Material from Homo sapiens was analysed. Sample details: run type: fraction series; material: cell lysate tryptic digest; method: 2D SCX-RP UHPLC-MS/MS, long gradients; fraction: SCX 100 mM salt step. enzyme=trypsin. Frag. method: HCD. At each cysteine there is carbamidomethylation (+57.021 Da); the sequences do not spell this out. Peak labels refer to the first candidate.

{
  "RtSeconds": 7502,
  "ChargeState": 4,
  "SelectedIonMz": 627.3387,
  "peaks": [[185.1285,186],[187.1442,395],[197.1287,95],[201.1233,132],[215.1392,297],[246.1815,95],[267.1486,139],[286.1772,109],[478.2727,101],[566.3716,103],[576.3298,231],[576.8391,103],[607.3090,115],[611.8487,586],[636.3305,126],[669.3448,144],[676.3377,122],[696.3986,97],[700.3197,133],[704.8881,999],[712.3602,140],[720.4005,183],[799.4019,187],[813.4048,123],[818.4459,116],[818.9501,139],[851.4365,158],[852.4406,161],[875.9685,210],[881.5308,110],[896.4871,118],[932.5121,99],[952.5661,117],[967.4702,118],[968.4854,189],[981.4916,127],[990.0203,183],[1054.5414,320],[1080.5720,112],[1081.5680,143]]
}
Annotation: b2 at 185.1285, int LT-28 at 187.1442, int LT-18 at 197.1287, int LT at 215.1392, y2 at 246.1815, b3 at 286.1772, y11^2 at 576.3298, y12^2 at 611.8487, y6 at 696.3986, y13^2 at 704.8881, y15^2 at 818.4459, y15^2+i at 818.9501, y16^2 at 875.9685, y8 at 881.5308, y17^2 at 932.5121, y9 at 952.5661, b9-18 at 967.4702, y18^2 at 990.0203, y19^2 at 1054.5414, b10-18 at 1080.5720, b10-18+i at 1081.5680
Possible sequences: {"ALTLQ[Deamidated]DLDNIWAAQAGKHEAIVK": 0.85, "ALTLQDLDNIWAAQAGKHEAIVK at M+1": 0.10}
Deamidation and a 13C precursor both add about 1 Da.
Theoretical neutral mass: 2505.3227 Da
Error: +1.2 ppm
Measured neutral mass: 2505.326 Da